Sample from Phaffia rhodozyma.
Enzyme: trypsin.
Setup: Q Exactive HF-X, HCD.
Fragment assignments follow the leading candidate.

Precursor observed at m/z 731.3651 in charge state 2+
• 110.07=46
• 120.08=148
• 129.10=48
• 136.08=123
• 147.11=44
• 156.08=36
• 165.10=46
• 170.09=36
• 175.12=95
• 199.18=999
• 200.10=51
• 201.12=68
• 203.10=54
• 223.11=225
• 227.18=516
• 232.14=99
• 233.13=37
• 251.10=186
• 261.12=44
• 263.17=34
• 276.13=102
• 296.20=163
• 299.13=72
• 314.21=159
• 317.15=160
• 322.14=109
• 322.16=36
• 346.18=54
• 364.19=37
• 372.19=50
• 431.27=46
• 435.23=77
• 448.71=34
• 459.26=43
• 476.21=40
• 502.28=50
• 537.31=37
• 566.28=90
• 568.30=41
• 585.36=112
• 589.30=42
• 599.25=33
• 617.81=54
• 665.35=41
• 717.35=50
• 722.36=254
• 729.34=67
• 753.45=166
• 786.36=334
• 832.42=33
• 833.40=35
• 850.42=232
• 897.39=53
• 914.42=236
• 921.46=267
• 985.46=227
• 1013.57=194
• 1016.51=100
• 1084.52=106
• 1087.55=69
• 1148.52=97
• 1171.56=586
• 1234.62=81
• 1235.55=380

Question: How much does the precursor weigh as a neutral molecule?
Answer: The value is 1460.716 Da, the product of (m/z − 1.00728) and 2.

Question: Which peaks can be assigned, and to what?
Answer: y1 = 175.12, y2 = 322.16, y4 = 566.28, y5 = 729.34, y6 = 786.36, y7 = 914.42, y8 = 985.46, y9 = 1148.52, y10 = 1235.55, b2 = 227.18, b3 = 314.21, y4-CH4SO = 502.28, y5-CH4SO = 665.35, y7-CH4SO = 850.42, y7-NH3 = 897.39, y8-CH4SO = 921.46, y9-CH4SO = 1084.52, y10-CH4SO = 1171.56, b3-H2O = 296.20, b4-H2O = 459.26, a2 = 199.18, prec-H2O(2+) = 722.36, internal AQ = 200.10, internal IS = 201.12, internal SY-CO = 223.11, internal SY = 251.10, internal SYA = 322.14, internal ISY-H2O = 346.18, internal ISY = 364.19, internal ISYA = 435.23, imm(Y) = 136.08

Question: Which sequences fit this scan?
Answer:
- IISYAQGYMLM[Oxidation]R - 90%
- IISYAQGYM[Oxidation]LMR - 5%

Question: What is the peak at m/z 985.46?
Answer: m/z 985.46 corresponds to y8, i.e. the last 8 residues (AQGYMLMR), charge 1+.

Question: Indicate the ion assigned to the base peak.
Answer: The peak at m/z 199.18 comes from a2, that is, the first 2 residues (II), charge 1+, minus CO.

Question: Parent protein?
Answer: 6-phosphogluconate dehydrogenase, decarboxylating (A0A0F7SL06), residues 334 to 345.

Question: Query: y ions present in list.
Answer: y1, y2, y4, y5, y6, y7, y8, y9 and y10.